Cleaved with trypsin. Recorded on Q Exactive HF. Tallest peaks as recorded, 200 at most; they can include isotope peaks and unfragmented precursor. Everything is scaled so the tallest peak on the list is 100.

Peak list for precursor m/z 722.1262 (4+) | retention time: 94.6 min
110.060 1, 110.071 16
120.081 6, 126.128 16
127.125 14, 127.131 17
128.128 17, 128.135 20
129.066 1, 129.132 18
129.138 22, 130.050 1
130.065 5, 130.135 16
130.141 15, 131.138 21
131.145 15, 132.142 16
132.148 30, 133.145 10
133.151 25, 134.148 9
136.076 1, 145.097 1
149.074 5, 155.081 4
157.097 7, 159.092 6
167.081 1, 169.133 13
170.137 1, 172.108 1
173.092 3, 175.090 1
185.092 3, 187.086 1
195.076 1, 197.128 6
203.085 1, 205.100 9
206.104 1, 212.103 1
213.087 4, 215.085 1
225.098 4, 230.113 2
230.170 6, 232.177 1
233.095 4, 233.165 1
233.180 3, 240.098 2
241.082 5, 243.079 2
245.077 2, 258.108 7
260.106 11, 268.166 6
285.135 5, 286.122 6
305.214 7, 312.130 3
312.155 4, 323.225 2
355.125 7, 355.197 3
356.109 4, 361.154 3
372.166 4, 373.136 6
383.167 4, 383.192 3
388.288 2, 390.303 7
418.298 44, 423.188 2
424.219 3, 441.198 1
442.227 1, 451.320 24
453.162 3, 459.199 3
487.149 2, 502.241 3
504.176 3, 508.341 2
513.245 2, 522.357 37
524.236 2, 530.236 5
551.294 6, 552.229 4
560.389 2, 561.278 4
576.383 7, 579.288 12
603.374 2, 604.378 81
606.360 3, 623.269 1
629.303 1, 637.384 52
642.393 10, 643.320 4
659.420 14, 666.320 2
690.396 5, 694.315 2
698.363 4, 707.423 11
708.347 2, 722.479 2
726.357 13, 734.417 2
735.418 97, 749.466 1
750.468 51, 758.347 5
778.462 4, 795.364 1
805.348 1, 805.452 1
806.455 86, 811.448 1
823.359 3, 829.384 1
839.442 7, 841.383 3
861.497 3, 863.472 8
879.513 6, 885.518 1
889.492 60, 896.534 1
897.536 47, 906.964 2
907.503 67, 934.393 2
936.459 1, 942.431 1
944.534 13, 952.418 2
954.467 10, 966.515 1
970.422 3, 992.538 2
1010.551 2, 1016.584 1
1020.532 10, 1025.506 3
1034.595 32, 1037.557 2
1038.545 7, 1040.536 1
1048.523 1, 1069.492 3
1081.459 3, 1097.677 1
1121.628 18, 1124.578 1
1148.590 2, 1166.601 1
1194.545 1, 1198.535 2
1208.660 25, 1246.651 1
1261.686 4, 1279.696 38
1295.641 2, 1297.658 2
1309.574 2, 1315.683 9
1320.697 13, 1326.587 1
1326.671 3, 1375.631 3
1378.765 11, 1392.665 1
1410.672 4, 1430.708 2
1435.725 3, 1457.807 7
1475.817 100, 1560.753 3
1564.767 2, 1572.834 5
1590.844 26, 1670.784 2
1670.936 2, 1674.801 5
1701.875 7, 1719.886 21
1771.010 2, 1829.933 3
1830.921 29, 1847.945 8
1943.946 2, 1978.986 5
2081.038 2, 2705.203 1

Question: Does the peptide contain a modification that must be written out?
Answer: Yes, specifically a TMTpro tag on the N-terminus and a TMTpro tag on K20.

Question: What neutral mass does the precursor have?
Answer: 2884.476 Da, calculated as (m/z − 1.00728) × 4.

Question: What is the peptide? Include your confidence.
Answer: (+304.21)-LWMATMQEDPVASSHFIDAK(+304.21)
Confidence: 99%
Not ruled out: none

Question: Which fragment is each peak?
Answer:
imm. H 110.071
imm. F 120.081
tag reporter 126.128
tag reporter 127.125
tag reporter 127.131
tag reporter 128.128
tag reporter 128.135
tag reporter 129.132
tag reporter 129.138
tag reporter 130.135
tag reporter 130.141
tag reporter 131.138
tag reporter 131.145
tag reporter 132.142
tag reporter 132.148
tag reporter 133.145
tag reporter 133.151
tag reporter 134.148
internal AT-CO 145.097
internal AT-H2O 155.081
imm. W 159.092
internal PV-CO 169.133
internal PV-CO 13C 170.137
internal AT 173.092
internal MA-CO 175.090
internal DP-CO 185.092
internal PV 197.128
internal MA 203.085
internal TM-CO 205.100
internal TM-CO 13C 206.104
internal DP 213.087
internal TM-H2O 215.085
internal SH 225.098
internal QE-CO 230.113
internal TM 233.095
internal QE-H2O 240.098
internal ED 245.077
internal QE 258.108
internal MQ 260.106
internal PVA 268.166
internal HF 285.135
whole tag 305.214
internal SSH 312.130
internal DPV 312.155
internal QED-H2O 355.125
internal PVAS 355.197
internal TMQ 361.154
internal SHF 372.166
internal QED 373.136
internal ASSH 383.167
internal DPVA 383.192
a1+ 390.303
b1+ 418.298
internal EDPV 441.198
internal PVASS 442.227
y1+ 451.320
internal SSHF 459.199
internal MQED 504.176
internal HFID 513.245
y2+ 522.357
a2+ 576.383
internal PVASSH 579.288
b2+ 604.378
y3+ 637.384
a3+ 707.423
b3+ 735.418
y4+ 750.468
a4+ 778.462
b4+ 806.455
a5+ 879.513
b5-H2O+ 889.492
y5+ 897.536
b5+ 907.503
a6+ 1010.551
y6-H2O+ 1016.584
b6-H2O+ 1020.532
y6+ 1034.595
b6+ 1038.545
y7+ 1121.628
b7-H2O+ 1148.590
b7+ 1166.601
y8+ 1208.660
y9-H2O+ 1261.686
y9+ 1279.696
b8+ 1295.641
y10+ 1378.765
b9-H2O+ 1392.665
b9+ 1410.672
y11-H2O+ 1457.807
y11+ 1475.817
y12-H2O+ 1572.834
y12+ 1590.844
y13-H2O+ 1701.875
y13+ 1719.886
y14-H2O+ 1829.933
y14-NH3+ 1830.921
y14+ 1847.945
y15+ 1978.986